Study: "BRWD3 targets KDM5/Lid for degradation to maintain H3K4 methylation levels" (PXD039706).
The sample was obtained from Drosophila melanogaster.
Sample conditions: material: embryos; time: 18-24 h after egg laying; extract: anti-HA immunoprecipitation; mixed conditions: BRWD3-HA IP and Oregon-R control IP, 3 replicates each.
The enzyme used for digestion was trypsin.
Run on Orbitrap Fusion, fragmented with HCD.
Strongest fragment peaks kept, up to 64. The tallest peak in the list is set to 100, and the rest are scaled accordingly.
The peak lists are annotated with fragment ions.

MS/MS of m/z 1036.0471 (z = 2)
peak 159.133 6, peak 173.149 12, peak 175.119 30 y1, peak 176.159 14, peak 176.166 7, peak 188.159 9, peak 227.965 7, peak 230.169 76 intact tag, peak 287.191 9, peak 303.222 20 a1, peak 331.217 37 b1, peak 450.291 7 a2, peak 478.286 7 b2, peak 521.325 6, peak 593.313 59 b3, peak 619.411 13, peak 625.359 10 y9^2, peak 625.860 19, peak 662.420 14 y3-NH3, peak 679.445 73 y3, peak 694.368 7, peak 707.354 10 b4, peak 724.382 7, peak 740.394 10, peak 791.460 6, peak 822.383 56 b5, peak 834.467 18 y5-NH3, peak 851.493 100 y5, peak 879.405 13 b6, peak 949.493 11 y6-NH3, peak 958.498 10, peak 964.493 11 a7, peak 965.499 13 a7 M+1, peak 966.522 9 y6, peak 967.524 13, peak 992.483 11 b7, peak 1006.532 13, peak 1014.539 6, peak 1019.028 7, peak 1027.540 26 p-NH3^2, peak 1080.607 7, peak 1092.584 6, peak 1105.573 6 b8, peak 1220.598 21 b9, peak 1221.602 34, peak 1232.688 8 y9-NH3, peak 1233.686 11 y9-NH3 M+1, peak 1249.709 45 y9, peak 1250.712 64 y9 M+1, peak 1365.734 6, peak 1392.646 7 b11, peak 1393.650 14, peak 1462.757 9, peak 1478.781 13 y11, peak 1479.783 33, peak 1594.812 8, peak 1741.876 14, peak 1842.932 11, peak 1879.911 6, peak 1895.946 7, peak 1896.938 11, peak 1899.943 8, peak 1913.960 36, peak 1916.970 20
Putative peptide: [+229.1629]-TFDNDGLIDGDK[+229.1629]FR
Certainty: near certain
Modifications: a TMT 6/10/11-plex tag on the N-terminus and a TMT 6/10/11-plex tag on K12; Formula: C86[13C]8H145N21[15N]2O29; Calculated mass: 2070.0788 Da; Precursor error: +0.4 ppm; Explained intensity: 66%; Bonds covered: 11 of 13; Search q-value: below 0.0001; Order not shown by the fragments: G10-D11, K12-F13